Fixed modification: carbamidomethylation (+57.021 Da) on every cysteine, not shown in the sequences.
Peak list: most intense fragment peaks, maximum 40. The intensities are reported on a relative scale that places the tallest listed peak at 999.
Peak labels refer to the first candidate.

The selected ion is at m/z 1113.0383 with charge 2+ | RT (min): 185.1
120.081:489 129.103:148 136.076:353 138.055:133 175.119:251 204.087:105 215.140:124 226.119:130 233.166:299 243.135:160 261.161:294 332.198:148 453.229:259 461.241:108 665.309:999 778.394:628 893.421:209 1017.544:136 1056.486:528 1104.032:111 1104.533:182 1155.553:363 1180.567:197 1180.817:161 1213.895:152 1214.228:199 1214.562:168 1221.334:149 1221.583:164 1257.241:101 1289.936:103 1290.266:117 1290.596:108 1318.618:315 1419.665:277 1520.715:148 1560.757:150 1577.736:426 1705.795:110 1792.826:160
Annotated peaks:
- 120.081: imm F
- 136.076: imm Y
- 175.119: y1
- 233.166: a2
- 261.161: b2
- 332.198: b3
- 453.229: y3
- 665.309: y5
- 778.394: y6
- 893.421: y7
- 1056.486: y8
- 1104.032: parent-H2O++
- 1104.533: parent-NH3++
- 1155.553: y9
- 1318.618: y10
- 1419.665: y11
- 1520.715: y12
- 1560.757: b14
- 1577.736: y13
- 1705.795: y14
- 1792.826: y15
First choice: FLATSQGTTYVYDIPDMFR, 99%
Modifications: none; Calculated monoisotopic mass: 2224.0511 Da; Precursor error: +4.9 ppm; Matched intensity: 72%; Backbone bonds with an ion: 15 of 18; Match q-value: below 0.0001

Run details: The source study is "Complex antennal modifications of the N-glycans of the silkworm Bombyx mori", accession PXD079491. Organism: Bombyx mori. The proteins underwent trypsin digestion. The fragmentation method was HCD, and the measurements were made on Q Exactive HF.